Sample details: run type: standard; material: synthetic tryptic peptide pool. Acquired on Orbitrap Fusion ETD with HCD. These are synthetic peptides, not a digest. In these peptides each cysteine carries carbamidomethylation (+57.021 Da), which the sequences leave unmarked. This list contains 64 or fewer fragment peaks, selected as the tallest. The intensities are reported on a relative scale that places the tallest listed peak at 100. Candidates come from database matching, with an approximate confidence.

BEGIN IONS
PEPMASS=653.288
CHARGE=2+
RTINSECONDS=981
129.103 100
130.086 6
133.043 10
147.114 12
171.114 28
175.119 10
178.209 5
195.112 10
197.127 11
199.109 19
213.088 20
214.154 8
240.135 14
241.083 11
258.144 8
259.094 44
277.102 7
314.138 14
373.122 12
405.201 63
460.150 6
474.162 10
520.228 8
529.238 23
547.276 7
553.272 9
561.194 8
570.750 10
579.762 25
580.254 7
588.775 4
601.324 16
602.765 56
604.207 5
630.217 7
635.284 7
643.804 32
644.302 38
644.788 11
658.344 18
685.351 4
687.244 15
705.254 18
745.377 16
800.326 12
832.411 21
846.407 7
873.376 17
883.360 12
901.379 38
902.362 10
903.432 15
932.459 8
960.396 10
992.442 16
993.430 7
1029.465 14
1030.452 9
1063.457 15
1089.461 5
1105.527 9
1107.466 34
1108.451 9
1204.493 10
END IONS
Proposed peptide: TPDCSSGPVKEE
ID confidence: confident, 99%
Other candidates: none
Monoisotopic mass: 1304.5554 Da
Bond coverage: 10 of 11
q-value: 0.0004
Observed mass: 1304.561 Da
Cleavage: one end was not made by the enzyme
Peak labels:
ion	m/z
imm. C(cam)	133.043
a2	171.114
internal PV	197.127
b2	199.109
internal PD	213.088
internal KE-H2O	240.135
internal KE	258.144
y2-H2O	259.094
y2	277.102
b3	314.138
internal PDC	373.122
y3	405.201
internal PDCS	460.150
b4	474.162
b11-H2O^2	570.750
b11^2	579.762
b11^2 isotope	580.254
y5	601.324
y11^2	602.765
internal PDCSSG	604.207
b6-H2O	630.217
y6	658.344
b7-H2O	687.244
b7	705.254
y7	745.377
y8	832.411
a9	873.376
b9-H2O	883.360
b9	901.379
y9	992.442
y9 isotope	993.430
b10	1029.465
b10 isotope	1030.452
y10-H2O	1089.461
y10	1107.466
y10 isotope	1108.451